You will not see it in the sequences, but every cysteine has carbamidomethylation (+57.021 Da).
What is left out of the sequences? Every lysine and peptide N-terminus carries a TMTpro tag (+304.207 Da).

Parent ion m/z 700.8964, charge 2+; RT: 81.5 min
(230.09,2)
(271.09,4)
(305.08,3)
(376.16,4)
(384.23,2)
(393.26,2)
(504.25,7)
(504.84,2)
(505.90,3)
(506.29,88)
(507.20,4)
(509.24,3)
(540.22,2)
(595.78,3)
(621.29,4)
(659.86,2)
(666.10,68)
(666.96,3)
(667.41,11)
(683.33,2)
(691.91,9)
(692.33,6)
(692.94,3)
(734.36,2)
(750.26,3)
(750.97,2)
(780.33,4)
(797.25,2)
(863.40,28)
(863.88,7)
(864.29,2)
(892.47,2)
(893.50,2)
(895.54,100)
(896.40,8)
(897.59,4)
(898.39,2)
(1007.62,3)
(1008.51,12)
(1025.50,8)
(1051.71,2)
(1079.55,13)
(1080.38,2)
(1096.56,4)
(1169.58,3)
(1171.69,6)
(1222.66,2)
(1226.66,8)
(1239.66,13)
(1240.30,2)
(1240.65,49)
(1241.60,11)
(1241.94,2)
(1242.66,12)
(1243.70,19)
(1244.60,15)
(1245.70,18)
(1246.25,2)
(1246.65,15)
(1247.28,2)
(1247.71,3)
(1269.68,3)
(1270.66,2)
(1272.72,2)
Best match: AQYLDIAFR (confidence 99%)
Formula: C59[13C]7H102N14[15N]2O17; Precursor error: -0.1 ppm; Matched intensity: 45%; Bond coverage: 8 of 8; Source protein: MutT/NUDIX family protein (KY5_0708, A0A291Q2L6); Residues: 97-105; Observed mass: 1399.778 Da
Assigned peaks: b(5) at 895.54 | y(4) at 506.29 | b(7) at 1079.55 | b(6) at 1008.51 | b(3) at 667.41 | precursor-H2O^2+ at 691.91 | y(8) at 1025.50 | b(8) at 1226.66 | b(5) isotope at 896.40 | b(2) at 504.25 | y(4) isotope at 507.20 | b(4) at 780.33 | y(5) at 621.29 | y(2)-NH3 at 305.08 | y(8)-H2O at 1007.62 | y(6) at 734.36 | b(7) isotope at 1080.38 | y(3) at 393.26

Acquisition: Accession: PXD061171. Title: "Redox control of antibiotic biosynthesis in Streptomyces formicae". The sample material stems from Streptomyces formicae. Sample conditions: material: whole-cell biomass; medium: SFM agar; time: 5 days growth. The enzyme used for digestion was trypsin. Spectra were acquired by CID fragmentation; the instrument was Orbitrap Eclipse. The fragment scans are low resolution (about ±0.5 m/z).